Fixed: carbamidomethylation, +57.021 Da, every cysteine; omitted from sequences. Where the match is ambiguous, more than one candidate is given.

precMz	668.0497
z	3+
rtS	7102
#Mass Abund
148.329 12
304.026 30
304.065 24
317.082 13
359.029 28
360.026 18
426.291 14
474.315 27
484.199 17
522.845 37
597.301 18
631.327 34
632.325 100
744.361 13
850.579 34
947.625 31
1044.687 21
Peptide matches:
1. DPDGVLFDVPPPPILAVLK 90%
Molecular formula: C96H152N20O26
Calculated mass: 2001.1187 Da
Precursor error: +4.3 ppm
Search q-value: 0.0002
Source protein: RNA recognition motif-containing protein (TGME49_294710, A0A125YVJ3)
Position in protein: 357-375
Measured neutral mass: 2001.127 Da
Stretches of unproven order: D1-V5, L6-F7, D8-V9, P12-K19
Assignments:
850.58  y8
947.63  y9
474.32  y9 2+
1044.69  y10
522.85  y10 2+
484.20  b5
744.36  b7

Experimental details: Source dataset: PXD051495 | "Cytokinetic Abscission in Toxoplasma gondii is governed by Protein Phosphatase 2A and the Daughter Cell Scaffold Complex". Origin (species): Toxoplasma gondii. The protease here was trypsin. The instrument was Q Exactive HF.